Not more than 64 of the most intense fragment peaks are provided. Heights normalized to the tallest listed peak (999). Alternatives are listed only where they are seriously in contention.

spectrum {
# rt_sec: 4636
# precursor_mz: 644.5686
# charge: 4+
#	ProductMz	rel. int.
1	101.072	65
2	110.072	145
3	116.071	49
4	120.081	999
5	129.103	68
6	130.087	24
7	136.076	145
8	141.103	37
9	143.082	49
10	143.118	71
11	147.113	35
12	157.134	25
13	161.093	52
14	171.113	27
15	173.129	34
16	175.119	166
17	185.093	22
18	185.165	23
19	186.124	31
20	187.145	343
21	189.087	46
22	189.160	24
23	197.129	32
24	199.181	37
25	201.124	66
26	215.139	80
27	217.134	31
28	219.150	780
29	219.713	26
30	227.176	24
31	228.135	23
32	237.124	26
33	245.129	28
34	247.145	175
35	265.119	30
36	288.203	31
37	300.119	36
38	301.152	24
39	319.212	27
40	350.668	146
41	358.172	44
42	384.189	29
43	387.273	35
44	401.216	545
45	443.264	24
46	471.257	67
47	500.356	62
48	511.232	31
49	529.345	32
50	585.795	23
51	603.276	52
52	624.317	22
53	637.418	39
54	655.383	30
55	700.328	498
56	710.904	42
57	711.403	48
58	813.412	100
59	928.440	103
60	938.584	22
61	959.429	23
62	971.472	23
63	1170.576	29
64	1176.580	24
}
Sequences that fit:
* FVSTPFHEIM[Oxidation]SLK[GG]DLPSDPER (very likely)
Mods: oxidation on M10 and a diglycine remnant of ubiquitin on K13
Theoretical neutral mass: 2574.2424 Da
Precursor error: +1.1 ppm
Share of listed intensity explained: 71%
Bonds covered: 8 of 20
Protein: Mitotic checkpoint serine/threonine-protein kinase BUB1 beta (BUB1B, O60566)
Protein positions: 617-637
Organism: Homo sapiens
Labelled peaks:
| m/z | ion |
|---|---|
| 110.072 | imm(H) |
| 120.081 | imm(F) |
| 161.093 | int. ST-28 |
| 173.129 | int. SL-28 |
| 175.119 | y(1) |
| 185.093 | int. PS |
| 189.087 | int. ST |
| 201.124 | int. SL |
| 217.134 | int. PF-28 |
| 219.150 | a(2) |
| 245.129 | int. PF |
| 247.145 | b(2) |
| 300.119 | int. PSD |
| 350.668 | y(6)^2+ |
| 358.172 | int. K[GG]D |
| 384.189 | y(3)-17 |
| 401.216 | y(3) |
| 443.264 | int. SLK[GG] |
| 471.257 | int. LK[GG]D |
| 511.232 | int. PFHE |
| 585.795 | y(9)^2+ |
| 603.276 | y(5) |
| 624.317 | int. PFHEI |
| 700.328 | y(6) |
| 813.412 | y(7) |
| 928.440 | y(8) |
| 1170.576 | y(9) |

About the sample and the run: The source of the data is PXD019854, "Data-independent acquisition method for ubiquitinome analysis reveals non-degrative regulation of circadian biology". The biological material was derived from Homo sapiens. The sample: strain: U2OS; material: cells; treatment: MG132 (proteasome inhibitor); dose: 10 µM; time: 4 h; medium: DMEM with 10% fetal bovine serum; extract: diGly (K-ε-GG) antibody enrichment; fraction: pool P2. Digestion of the proteins employed trypsin. Precursors were fragmented using HCD; instrument: Q Exactive.